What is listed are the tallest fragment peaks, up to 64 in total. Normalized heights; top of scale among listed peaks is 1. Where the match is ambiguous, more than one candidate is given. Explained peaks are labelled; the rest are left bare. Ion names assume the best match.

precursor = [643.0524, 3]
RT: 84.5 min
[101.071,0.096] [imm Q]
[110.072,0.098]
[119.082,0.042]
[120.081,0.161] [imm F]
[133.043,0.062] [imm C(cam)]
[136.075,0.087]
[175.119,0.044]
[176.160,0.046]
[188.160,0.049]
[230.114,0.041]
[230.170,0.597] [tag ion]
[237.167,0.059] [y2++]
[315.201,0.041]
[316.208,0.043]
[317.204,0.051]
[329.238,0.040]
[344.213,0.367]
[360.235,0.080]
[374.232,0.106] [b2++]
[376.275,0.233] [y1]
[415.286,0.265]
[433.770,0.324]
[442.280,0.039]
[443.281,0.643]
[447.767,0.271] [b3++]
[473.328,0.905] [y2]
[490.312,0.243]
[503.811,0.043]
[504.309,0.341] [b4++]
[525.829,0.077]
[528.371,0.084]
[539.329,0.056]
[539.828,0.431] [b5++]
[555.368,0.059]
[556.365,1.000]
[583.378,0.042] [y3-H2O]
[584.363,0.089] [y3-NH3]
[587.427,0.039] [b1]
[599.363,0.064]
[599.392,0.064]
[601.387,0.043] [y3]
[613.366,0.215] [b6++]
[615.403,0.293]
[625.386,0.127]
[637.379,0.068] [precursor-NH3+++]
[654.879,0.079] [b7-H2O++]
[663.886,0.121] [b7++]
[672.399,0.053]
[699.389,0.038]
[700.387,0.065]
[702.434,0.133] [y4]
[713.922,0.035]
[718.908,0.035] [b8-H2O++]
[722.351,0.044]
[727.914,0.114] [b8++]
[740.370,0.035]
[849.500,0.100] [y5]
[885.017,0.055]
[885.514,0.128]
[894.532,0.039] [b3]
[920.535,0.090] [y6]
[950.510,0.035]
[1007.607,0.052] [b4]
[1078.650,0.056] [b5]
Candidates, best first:
1) [+229.1629]-K[+229.1629]C[+57.0215]FLAFTQPK[+229.1629]	0.99
PTMs: a TMT 6/10/11-plex tag on the N-terminus, a TMT 6/10/11-plex tag on K1, carbamidomethylation on C2 and a TMT 6/10/11-plex tag on K10
Formula: C82[13C]12H150N17[15N]3O20S
Precursor error: -0.8 ppm
From protein: C-type lectin domain family 3 member B (CLEC3B, A0A8C0N269)
Species: Canis lupus
Order taken from the database: none

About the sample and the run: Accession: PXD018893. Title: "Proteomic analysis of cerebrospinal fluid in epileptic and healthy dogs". Biological source: Canis lupus familiaris. CSF proteins (35 µg) reduced, alkylated, acetone-precipitated, trypsin-digested, TMT sixplex labelled with pooled internal standard; nanoLC on 50 cm PepMap C18, 120 min gradient, Q Exactive Plus positive mode DDA Top8 with HCD. Conditions of this sample: material: cerebrospinal fluid. Digest: trypsin. Spectra were acquired on Q Exactive Plus.